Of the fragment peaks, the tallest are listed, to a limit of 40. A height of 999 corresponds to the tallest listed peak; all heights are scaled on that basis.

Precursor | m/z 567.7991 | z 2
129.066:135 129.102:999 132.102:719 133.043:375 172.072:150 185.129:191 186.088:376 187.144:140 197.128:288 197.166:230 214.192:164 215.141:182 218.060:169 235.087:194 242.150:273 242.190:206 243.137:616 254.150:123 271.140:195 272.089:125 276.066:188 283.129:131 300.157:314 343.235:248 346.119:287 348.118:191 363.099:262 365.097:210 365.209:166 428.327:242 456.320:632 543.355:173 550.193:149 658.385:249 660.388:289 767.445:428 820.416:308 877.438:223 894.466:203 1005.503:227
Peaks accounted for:
132.102 → y(1) +L
242.190 → b(2) +KI
343.235 → b(3) +T
456.320 → b(4) +I
543.355 → b(5) +S
658.385 → b(6) +D
242.150 → y(2)-H2O
243.137 → y(2)-NH3
300.157 → y(3)-NH3
214.192 → a(2)
428.327 → a(4)
346.119 → int C[+57.0215]GQ
363.099 → int SDC[+57.0215]
133.043 → immonium C(cam)
Shortlist:
- KITISDC[+57.0215]GQL	99%
PTMs: carbamidomethylation on C7
Chemical formula: C47H83N13O17S
Monoisotopic mass: 1133.5751 Da
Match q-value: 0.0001
Protein: Peptidyl-prolyl cis-trans isomerase A (Ppia, P17742)
Position in protein: 155-164
Taxon: Mus musculus
Measured neutral mass: 1133.584 Da

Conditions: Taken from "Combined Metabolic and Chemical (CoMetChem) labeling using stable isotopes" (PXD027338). The sample is from Mus musculus. Experimental condition: strain: RAW 264.7; material: histones from macrophage cell nuclei; extract: acid extraction, chemical acetylation with 13C4,D6-acetic anhydride, tryptic digest; method: nano-LC-MS/MS, Orbitrap, DDA with inclusion list. Protein cleavage by trypsin. Precursor fragmentation: HCD.